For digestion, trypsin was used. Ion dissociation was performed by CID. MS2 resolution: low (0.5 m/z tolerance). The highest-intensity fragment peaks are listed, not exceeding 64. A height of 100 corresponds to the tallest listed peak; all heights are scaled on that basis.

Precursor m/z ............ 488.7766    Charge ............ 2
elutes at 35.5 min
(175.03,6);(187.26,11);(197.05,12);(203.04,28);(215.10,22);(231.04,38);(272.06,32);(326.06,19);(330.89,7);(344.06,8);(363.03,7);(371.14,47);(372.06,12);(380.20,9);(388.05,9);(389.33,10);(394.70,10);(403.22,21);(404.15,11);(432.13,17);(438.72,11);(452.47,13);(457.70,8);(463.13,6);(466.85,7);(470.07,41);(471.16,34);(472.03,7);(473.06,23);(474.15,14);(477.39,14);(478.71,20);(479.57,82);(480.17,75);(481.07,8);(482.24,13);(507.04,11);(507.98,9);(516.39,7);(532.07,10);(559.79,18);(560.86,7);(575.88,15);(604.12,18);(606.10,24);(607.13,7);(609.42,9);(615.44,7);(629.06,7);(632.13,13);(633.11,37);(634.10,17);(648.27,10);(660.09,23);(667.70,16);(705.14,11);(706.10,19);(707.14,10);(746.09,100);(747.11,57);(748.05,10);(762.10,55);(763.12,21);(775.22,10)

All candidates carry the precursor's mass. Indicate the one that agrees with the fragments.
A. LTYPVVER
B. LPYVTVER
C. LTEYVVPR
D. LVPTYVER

C

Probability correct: 0.99
Labelled peaks:
175.03  y1
272.06  y2
371.14  y3
470.07  y4
633.11  y5
762.10  y6
432.13  y7²⁺
215.10  b2
344.06  b3
507.04  b4
606.10  b5
705.14  b6
197.05  b2-H2O
326.06  b3-H2O
479.57  precursor-H2O²⁺
372.06  y3 M+1
607.13  b5 M+1
634.10  y5 M+1
763.12  y6 M+1